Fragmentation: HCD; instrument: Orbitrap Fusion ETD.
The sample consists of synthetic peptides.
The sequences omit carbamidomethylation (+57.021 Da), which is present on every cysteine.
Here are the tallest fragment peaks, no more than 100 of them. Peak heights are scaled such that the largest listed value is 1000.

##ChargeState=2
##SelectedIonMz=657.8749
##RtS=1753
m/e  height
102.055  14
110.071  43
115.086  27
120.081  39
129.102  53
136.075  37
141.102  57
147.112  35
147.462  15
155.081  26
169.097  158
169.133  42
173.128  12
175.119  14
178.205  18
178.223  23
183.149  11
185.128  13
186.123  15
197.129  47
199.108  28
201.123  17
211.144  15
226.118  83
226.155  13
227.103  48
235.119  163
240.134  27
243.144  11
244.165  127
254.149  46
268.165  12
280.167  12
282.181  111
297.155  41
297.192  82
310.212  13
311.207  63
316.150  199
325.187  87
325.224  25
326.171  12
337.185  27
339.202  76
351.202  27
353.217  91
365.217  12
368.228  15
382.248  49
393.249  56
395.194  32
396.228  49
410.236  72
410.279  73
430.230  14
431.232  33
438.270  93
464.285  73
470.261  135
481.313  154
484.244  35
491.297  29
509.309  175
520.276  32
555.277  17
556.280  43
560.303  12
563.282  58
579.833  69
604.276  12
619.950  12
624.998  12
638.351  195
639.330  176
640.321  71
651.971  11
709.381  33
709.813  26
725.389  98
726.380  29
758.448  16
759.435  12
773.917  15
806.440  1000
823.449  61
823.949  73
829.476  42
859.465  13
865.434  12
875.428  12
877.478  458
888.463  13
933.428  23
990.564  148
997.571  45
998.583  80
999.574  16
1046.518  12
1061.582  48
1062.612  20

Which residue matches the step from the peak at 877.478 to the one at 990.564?
With a residue mass of 113.084, leucine or isoleucine (L/I) matches the gap of 113.086.

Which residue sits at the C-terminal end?
Residue: lysine (K).

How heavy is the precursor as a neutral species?
Multiplying (m/z − 1.00728) by 2 gives a neutral mass of 1313.735 Da.

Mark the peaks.
102.055 [Imm-E] | 129.102 [a2] | 141.102 [int. PA-CO] | 147.112 [y1] | 155.081 [int. GP] | 169.097 [int. PA] | 185.128 [int. AL] | 199.108 [int. PE-CO] | 226.118 [int. GPA] | 226.155 [a3] | 227.103 [int. PE] | 240.134 [int. APA] | 244.165 [y2] | 254.149 [b3] | 282.181 [int. PAL] | 297.192 [a4] | 325.187 [b4] | 337.185 [int. APAP] | 339.202 [int. GPAL] | 353.217 [int. PALA] | 395.194 [int. PAPE] | 410.279 [a5] | 438.270 [b5] | 470.261 [y4] | 481.313 [a6] | 491.297 [b6-H2O] | 509.309 [b6] | 563.282 [int. PAPAPE] | 579.833 [y12^2+] | 638.351 [y6] | 709.381 [y7] | 806.440 [y8] | 859.465 [y9-H2O] | 877.478 [y9] | 990.564 [y10]

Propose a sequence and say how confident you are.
{"VGPALAPAPAPEPK": 0.99}

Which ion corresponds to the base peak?
At m/z 806.440 the ion is y8, which denotes the last 8 residues (PAPAPEPK), charge 1+.